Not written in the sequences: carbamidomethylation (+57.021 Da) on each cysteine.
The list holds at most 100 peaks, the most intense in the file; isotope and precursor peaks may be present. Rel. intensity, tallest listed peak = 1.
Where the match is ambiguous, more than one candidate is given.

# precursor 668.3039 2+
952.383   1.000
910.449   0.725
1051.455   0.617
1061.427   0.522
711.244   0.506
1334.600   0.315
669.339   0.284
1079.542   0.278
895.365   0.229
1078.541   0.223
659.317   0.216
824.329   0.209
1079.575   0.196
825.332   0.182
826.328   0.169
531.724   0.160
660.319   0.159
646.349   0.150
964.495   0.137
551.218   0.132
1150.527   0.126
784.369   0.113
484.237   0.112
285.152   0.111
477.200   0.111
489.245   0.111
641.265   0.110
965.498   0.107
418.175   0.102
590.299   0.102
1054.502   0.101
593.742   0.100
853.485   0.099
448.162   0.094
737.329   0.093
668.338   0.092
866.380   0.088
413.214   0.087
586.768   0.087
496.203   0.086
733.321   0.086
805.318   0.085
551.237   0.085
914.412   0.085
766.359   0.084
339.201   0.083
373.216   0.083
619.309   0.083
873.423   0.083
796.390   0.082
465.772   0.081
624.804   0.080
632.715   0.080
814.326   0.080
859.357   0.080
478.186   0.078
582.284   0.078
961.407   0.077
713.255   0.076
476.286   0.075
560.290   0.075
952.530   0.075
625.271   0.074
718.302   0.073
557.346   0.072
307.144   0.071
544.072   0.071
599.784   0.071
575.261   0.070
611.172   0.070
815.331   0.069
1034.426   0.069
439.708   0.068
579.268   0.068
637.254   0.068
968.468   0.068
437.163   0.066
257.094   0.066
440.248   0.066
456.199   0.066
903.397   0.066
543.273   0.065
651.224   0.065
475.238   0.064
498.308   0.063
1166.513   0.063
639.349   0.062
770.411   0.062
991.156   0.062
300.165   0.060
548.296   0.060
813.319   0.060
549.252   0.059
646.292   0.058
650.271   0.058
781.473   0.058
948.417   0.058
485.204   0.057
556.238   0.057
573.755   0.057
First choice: ANVVGALCDECK
Chance of being right: 99%
PTMs: only the fixed ones | Chemical formula: C53H90N16O20S2 | Calculated monoisotopic mass: 1334.5959 Da | Precursor mass error: -2.0 ppm | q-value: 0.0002 | Measured neutral mass: 1334.593 Da
Annotation: y2 (307.144) | y4 (551.218) | y5 (711.244) | y6 (824.329) | y7 (895.365) | y8 (952.383) | y9 (1051.455) | y10 (1150.527) | b3 (285.152) | y3-H2O (418.175) | y9-NH3 (1034.426) | y6 M+1 (825.332) | y6 M+2 (826.328)

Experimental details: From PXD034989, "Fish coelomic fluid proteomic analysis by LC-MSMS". The proteins had been digested by trypsin. Source instrument: timsTOF Pro.